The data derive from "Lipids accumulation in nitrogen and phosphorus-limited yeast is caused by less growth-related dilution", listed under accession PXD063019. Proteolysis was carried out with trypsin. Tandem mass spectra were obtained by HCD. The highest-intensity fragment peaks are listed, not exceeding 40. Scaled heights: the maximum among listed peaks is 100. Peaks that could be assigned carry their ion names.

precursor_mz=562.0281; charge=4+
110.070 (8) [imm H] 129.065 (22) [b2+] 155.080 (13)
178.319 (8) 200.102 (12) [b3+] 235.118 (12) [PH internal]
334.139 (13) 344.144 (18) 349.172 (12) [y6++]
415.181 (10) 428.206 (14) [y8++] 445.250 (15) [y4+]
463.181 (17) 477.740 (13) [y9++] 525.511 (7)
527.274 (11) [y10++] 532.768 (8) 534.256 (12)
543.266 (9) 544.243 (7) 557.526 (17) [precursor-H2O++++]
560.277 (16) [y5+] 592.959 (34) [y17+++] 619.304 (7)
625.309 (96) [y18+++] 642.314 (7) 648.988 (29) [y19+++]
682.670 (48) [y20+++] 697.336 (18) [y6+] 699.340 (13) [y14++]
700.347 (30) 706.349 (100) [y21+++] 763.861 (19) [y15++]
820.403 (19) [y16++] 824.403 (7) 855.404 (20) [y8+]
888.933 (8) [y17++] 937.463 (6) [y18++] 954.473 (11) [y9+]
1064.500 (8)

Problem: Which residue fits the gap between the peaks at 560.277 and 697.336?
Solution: A residue mass of 137.059, that of histidine (H), matches the observed gap of 137.059.

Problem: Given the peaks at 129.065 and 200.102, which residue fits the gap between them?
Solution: A difference of 71.037 is observed; it matches alanine (A), residue mass 71.037.

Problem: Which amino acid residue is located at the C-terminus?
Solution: Arginine, symbol R.

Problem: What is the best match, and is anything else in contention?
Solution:
1) GAATAPHLESGAEVVSAHDGVNR | 99%